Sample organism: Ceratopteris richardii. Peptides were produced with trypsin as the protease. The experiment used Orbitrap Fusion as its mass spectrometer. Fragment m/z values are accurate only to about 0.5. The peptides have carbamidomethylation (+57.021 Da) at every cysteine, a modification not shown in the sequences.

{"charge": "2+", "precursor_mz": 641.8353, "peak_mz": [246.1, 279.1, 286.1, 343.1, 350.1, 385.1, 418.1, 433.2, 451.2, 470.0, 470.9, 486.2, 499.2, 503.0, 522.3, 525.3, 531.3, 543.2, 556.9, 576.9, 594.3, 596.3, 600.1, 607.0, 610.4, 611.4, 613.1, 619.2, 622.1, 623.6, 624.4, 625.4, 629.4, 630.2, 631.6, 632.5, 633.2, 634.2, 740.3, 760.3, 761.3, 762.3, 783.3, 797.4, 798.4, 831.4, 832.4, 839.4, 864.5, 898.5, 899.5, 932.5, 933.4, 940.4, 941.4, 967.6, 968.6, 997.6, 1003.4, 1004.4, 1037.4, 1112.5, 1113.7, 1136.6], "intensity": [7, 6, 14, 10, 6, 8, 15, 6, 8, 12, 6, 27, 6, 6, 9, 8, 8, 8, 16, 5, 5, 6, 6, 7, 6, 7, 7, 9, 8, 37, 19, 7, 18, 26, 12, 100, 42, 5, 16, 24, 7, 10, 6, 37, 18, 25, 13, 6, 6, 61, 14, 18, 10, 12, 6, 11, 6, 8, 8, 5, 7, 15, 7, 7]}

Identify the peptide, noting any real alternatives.
AVDVTGPNGEPVK
Conf.: 99%

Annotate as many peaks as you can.
  246.1 y2
  343.1 y3
  740.3 y7
  797.4 y8
  898.5 y9
  997.6 y10
  499.2 y10++
  1112.5 y11
  556.9 y11++
  286.1 b3
  385.1 b4
  486.2 b5
  543.2 b6
  940.4 b10
  1037.4 b11
  1136.6 b12
  525.3 b6-H2O
  632.5 precursor-H2O++
  798.4 y8 iso1
  899.5 y9 iso1
  941.4 b10 iso1
  1113.7 y11 iso1

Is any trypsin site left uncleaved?
Count: 0.

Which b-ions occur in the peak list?
b3, b4, b5, b6, b10, b11 and b12.

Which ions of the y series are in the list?
y2, y3, y7, y8, y9, y10 and y11.